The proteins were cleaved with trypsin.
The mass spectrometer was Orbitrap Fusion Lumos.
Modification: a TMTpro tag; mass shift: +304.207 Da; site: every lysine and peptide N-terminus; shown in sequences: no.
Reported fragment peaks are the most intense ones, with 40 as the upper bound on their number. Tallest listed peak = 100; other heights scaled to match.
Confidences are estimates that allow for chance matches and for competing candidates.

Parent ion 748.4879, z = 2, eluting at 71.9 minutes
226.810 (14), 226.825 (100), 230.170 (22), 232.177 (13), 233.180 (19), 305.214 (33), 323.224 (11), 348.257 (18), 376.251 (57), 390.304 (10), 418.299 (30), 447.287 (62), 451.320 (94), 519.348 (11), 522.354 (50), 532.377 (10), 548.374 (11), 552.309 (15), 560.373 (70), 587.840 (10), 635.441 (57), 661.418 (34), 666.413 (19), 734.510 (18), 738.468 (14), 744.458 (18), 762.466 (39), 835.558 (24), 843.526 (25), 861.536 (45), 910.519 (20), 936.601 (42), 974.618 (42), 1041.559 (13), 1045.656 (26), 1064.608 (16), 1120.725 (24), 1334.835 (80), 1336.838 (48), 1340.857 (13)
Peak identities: 451.32 = y1 +K; 522.35 = y2 +A; 635.44 = y3 +L; 734.51 = y4 +V; 835.56 = y5 +T; 936.60 = y6 +T; 1120.73 = y8 +AI; 376.25 = b1 +A; 447.29 = b2 +A; 560.37 = b3 +I; 661.42 = b4 +T; 762.47 = b5 +T; 861.54 = b6 +V; 974.62 = b7 +L; 1045.66 = b8 +A; 744.46 = b5-H2O; 843.53 = b6-H2O; 348.26 = a1; 532.38 = a3; 305.21 = whole tag
Peptide candidates: {"AAITTVLAK": "99%"}
Error: -1.2 ppm
Share of listed intensity explained: 62%
Bond coverage: 8 of 8
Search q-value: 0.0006
Neutral mass: 1494.961 Da
Cleavage: one end was not made by the enzyme
Order taken from the database: none